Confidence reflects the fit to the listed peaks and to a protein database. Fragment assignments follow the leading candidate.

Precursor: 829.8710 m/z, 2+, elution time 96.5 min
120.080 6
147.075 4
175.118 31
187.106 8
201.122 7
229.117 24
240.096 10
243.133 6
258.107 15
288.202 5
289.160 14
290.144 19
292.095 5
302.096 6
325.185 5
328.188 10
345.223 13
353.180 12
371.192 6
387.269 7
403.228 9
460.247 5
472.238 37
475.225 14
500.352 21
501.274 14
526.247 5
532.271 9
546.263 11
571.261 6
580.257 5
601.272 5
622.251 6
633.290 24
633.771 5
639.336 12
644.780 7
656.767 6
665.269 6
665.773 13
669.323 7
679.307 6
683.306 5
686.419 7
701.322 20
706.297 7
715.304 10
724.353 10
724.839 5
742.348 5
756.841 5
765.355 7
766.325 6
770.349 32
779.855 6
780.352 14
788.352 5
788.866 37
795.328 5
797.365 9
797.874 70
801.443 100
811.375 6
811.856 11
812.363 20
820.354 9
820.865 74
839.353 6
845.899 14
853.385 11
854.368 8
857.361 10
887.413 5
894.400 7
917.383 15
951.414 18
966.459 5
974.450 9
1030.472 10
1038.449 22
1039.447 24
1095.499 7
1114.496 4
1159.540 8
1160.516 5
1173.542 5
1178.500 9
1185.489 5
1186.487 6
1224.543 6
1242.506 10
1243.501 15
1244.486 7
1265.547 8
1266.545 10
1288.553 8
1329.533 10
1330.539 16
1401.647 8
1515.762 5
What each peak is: p-H2O++ 820.865, p-CH4SO++ 797.874, y8 770.349, y1 175.118, y7 633.290, y13++ 701.322, y9 917.383, b2 258.107, y3 289.160, y5 475.225, b3-H2O 353.180, y9-CH4SO 853.385, y6 546.263, b2-H2O 240.096, y10 1030.472, b6-H2O 724.353, y12 1288.553, y13 1401.647, y14++ 765.355, y13-CH4SO++ 669.323, y12++ 644.780, b3 371.192, y11-H2O++ 571.261, b6 742.348, y14-NH3++ 756.841, y11++ 580.257
Proposed sequence: EQLEELM[Oxidation]HSAGEGGR - 0.99
Formula: C66H107N21O27S
Theoretical neutral mass: 1657.7366 Da
Error: -5.5 ppm
Share of listed intensity explained: 35%
Bonds covered: 12 of 14
Observed mass: 1657.727 Da
Residues the ladder does not order: G11-E12
Probably co-isolated: LDVSGM[Oxidation]SGNTM[Oxidation]EIDR (2+), giving b2 229.117, y2 290.144, b3 328.188, y3 403.228, b5 472.238, y4 532.271, y5 679.307, y6 780.352, y7 894.400, y8 951.414, y9 1038.449, y10 1185.489, y11 1242.506, y12 1329.533

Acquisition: Conditions of this sample: organism: Synechococcus; treatment: cyanophage infection. The proteins were cleaved with trypsin. Fragmentation: HCD; instrument: Q Exactive.